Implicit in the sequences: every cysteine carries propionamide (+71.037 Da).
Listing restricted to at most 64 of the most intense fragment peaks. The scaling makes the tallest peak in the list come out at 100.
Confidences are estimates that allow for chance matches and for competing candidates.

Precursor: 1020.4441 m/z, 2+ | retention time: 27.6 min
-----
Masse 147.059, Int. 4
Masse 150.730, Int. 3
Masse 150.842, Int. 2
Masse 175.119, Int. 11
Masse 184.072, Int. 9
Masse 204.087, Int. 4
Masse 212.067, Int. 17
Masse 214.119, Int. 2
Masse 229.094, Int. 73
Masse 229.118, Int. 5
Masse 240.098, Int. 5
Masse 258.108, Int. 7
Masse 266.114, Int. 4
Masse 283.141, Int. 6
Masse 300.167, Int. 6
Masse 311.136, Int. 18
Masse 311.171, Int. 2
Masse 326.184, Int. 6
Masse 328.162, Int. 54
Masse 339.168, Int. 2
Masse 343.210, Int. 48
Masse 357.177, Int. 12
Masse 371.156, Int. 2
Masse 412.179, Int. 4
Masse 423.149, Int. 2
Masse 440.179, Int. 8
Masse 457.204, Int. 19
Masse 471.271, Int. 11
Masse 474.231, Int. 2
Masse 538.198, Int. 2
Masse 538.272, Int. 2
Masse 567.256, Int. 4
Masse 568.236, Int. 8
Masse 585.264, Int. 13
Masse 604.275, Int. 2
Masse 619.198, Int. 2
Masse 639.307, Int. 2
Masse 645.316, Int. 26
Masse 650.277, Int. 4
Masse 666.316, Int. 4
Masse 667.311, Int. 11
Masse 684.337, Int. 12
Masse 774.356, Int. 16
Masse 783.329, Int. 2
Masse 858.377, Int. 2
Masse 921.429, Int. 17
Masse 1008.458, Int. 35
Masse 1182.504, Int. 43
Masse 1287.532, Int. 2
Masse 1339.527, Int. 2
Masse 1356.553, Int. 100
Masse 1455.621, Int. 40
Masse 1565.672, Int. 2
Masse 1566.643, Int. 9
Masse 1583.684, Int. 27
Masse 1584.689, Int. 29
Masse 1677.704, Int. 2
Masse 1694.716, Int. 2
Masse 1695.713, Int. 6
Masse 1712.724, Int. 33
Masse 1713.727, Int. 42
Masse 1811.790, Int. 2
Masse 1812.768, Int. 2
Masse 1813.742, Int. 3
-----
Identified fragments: 175.119 -> y1, 212.067 -> b2-NH3, 214.119 -> internal-NV, 229.094 -> b2, 229.118 -> internal-VE, 240.098 -> internal-EQ-H2O, 258.108 -> internal-EQ, 300.167 -> a3, 311.136 -> b3-NH3, 326.184 -> y3-NH3, 328.162 -> b3, 339.168 -> internal-VEQ-H2O, 343.210 -> y3, 357.177 -> internal-VEQ, 440.179 -> b4-NH3, 457.204 -> b4, 471.271 -> y4, 538.198 -> internal-CSFE, 567.256 -> b5-H2O, 568.236 -> b5-NH3, 585.264 -> b5, 645.316 -> y5, 666.316 -> b6-H2O, 667.311 -> b6-NH3, 684.337 -> b6, 774.356 -> y6, 858.377 -> b7, 921.429 -> y7, 1008.458 -> y8, 1182.504 -> y9, 1339.527 -> y10-NH3, 1356.553 -> y10, 1455.621 -> y11, 1565.672 -> y12-H2O, 1566.643 -> y12-NH3, 1583.684 -> y12, 1584.689 -> y12 13C, 1694.716 -> y13-H2O, 1712.724 -> y13, 1713.727 -> y13 13C, 1811.790 -> y14
Top candidate: NNVEQVCCSFECQPAR
Conf.: 99%
Other contenders: none
PTMs: only the fixed ones
Elemental formula: C82H130N26O29S3
Theoretical neutral mass: 2038.8659 Da
Matched intensity: 92%
Source protein: Collagen alpha-1(VI) chain (COL6A1, P12109)
Location: 241-256
Organism: Homo sapiens
Measured neutral mass: 2038.874 Da
Residues whose order the peaks leave open: P14-A15

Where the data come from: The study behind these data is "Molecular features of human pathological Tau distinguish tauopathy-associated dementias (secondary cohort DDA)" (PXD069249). Taxon: Homo sapiens. Sample details: material: brain tissue, Brodmann area 39; extract: sarkosyl-insoluble fraction; clinical group: progressive supranuclear palsy. Digested with trypsin. Fragmentation: HCD; instrument: Q Exactive HF.